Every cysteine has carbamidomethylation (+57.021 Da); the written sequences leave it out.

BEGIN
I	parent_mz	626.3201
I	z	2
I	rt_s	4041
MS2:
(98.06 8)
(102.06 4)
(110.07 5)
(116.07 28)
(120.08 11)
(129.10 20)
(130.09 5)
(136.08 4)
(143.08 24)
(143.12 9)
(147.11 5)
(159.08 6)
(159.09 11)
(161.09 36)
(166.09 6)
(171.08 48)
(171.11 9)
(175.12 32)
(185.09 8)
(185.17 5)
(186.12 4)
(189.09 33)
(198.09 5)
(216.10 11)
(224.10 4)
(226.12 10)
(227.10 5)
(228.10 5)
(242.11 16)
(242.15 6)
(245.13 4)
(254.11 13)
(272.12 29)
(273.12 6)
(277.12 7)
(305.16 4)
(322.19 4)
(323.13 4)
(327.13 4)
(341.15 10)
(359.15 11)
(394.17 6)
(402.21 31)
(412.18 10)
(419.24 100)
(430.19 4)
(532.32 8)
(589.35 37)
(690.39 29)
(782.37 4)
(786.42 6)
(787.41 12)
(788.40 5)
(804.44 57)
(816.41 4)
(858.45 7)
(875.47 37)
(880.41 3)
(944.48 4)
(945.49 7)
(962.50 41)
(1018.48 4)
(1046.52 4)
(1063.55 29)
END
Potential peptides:
* STTSANTGIPFR: 0.99
Mods: none | Precursor error: +0.1 ppm | Explained intensity: 70% | Residues whose order the peaks leave open: S1-T2
Assigned peaks:
120.08,Imm-F
143.12,internal GI-CO
159.08,internal SA
161.09,a2+
171.08,b2-H2O+
171.11,internal GI
175.12,y1+
189.09,b2+
198.09,internal NT-H2O
216.10,internal NT
245.13,internal PF
272.12,b3-H2O+
305.16,y2-NH3+
322.19,y2+
359.15,b4-H2O+
402.21,y3-NH3+
419.24,y3+
430.19,b5-H2O+
532.32,y4+
589.35,y5+
690.39,y6+
787.41,y7-NH3+
804.44,y7+
858.45,y8-NH3+
875.47,y8+
962.50,y9+
1046.52,y10-NH3+
1063.55,y10+

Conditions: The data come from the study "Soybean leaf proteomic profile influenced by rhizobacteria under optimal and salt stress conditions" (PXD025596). The sample was sourced from Glycine max. Recorded for this sample: material: leaf; setting: growth chamber, vermiculite; time: 28 days after planting. Proteolysis was carried out with trypsin. Instrument | Q Exactive HF.